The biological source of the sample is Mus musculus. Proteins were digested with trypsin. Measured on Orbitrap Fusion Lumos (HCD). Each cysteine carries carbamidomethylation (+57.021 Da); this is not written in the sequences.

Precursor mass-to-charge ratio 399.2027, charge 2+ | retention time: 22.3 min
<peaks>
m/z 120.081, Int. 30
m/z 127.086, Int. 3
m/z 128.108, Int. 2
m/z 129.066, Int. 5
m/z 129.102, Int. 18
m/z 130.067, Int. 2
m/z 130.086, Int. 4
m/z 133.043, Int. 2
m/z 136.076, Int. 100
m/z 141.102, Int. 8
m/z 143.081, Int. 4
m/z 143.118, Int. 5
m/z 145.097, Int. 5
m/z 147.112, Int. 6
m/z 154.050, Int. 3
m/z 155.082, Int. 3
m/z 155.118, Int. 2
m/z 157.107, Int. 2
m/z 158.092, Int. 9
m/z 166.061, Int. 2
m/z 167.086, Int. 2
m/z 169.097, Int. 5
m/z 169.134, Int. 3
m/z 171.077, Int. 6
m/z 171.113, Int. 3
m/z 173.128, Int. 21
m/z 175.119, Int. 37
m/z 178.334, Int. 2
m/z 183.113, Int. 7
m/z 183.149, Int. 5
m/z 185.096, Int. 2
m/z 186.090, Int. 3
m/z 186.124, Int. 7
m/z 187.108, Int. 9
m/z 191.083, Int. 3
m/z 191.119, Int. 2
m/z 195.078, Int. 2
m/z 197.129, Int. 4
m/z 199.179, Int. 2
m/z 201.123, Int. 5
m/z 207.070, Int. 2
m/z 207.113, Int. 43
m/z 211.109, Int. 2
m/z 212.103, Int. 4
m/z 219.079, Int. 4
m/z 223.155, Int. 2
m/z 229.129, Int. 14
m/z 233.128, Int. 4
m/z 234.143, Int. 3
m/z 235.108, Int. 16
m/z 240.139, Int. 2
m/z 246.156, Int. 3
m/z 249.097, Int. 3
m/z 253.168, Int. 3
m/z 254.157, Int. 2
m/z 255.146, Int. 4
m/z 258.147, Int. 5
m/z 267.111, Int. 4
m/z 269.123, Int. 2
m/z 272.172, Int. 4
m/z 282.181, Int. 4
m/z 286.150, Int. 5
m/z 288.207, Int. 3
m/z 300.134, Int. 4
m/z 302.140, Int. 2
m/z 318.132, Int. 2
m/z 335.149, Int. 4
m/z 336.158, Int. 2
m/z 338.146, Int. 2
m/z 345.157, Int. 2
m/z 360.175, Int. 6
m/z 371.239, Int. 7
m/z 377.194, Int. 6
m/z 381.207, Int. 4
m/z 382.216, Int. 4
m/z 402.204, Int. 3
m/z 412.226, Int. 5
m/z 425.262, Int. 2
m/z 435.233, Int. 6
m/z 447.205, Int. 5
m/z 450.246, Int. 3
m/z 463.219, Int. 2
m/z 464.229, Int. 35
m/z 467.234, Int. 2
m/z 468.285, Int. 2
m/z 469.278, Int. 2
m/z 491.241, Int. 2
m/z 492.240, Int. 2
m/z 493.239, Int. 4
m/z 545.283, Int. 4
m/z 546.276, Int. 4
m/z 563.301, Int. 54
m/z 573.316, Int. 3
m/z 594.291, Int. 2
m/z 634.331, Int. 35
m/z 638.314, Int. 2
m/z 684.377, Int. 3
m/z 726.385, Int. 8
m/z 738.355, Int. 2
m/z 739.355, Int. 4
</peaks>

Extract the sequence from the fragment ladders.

In neutral form, the 2+ precursor at m/z 399.2027 has a mass of 796.391 Da.

Reading the y ions from the C-terminus, with water plus a proton (19.018) as the start:
y1 175.119: +156.101 = R
y2 246.156: +71.037 = A
y3 377.194: +131.038 = M
y4 464.229: +87.035 = S
y5 563.301: +99.072 = V
y6 634.331: +71.030 = A
Delta mass, final y ion to intact peptide (MH+): 163.07 = Y

The peptide that matches is YAVSMAR, with a calculated mass of 796.390 Da.

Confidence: 0.99
Fragment annotation: Y immonium 136.076, int AV-CO 143.118, y1-H2O 157.107, y1-NH3 158.092, int VS-H2O 169.097, int AV 171.113, y1 175.119, int VS 187.108, int SM-CO 191.083, a2 207.113, int SM 219.079, y2-NH3 229.129, b2 235.108, y2 246.156, int AVS 258.147, y3-NH3 360.175, y3 377.194, y4-NH3 447.205, y4 464.229, y5-H2O 545.283, y5-NH3 546.276, y5 563.301, y6 634.331